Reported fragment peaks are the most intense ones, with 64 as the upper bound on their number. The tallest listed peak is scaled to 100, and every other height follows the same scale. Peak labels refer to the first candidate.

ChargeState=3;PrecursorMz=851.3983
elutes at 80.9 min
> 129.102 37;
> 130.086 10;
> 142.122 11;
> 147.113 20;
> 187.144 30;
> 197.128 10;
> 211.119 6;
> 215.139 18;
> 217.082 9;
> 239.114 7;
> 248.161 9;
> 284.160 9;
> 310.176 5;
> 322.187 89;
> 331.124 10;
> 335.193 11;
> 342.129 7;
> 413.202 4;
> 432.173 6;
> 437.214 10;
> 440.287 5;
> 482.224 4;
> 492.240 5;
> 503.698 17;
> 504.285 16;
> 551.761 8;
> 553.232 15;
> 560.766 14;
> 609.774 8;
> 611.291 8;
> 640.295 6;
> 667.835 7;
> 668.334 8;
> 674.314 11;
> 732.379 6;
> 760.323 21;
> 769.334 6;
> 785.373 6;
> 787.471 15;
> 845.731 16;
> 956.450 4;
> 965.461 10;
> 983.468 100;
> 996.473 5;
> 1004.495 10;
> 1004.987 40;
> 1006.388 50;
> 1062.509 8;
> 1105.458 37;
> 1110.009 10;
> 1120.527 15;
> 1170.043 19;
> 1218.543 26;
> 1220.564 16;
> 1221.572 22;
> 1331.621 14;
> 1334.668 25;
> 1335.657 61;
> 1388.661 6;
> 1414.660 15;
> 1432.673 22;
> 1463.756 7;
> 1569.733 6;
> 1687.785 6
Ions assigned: y1 at 147.113; y2 at 248.161; y3 at 335.193; y9 at 983.468; y9^2 at 492.240; y10 at 1120.527; y10^2 at 560.766; y11 at 1221.572; y11^2 at 611.291; y12 at 1334.668; y12^2 at 667.835; y22^2 at 1170.043; b8 at 760.323; b10 at 1006.388; b10^2 at 503.698; b11 at 1105.458; b11^2 at 553.232; b12 at 1218.543; b12^2 at 609.774; b13 at 1331.621; b14 at 1432.673; b15 at 1569.733; b15^2 at 785.373; y1-H2O at 129.102; y1-NH3 at 130.086; y9-H2O at 965.461; y10-H2O^2 at 551.761; b14-H2O at 1414.660; p-NH3^3 at 845.731; int(LT-CO) at 187.144; int(LT-H2O) at 197.128; int(TH-CO) at 211.119; int(LT) at 215.139; int(ES) at 217.082; int(TH) at 239.114; y12^2+i at 668.334
Rank 1: RGAESSGDMDVLLTHPSFTSESTK (0.90)
Chemical formula: C106H170N30O41S
Precursor mass error: -5.1 ppm
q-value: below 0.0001
Species: Homo sapiens
Measured neutral mass: 2551.173 Da
Order not shown by the fragments: R1-G2, A3-D8, M9-D10, P16-E21

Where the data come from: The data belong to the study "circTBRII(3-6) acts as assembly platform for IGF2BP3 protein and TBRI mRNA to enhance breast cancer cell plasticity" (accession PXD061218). Source species: Homo sapiens. Experimental condition: strain: MDA-MB-231; material: cell lysate; extract: RNA pull-down with biotinylated antisense probe, on-bead tryptic digest. The digestion used trypsin. The instrument was Orbitrap Exploris 480, and the fragmentation method was HCD.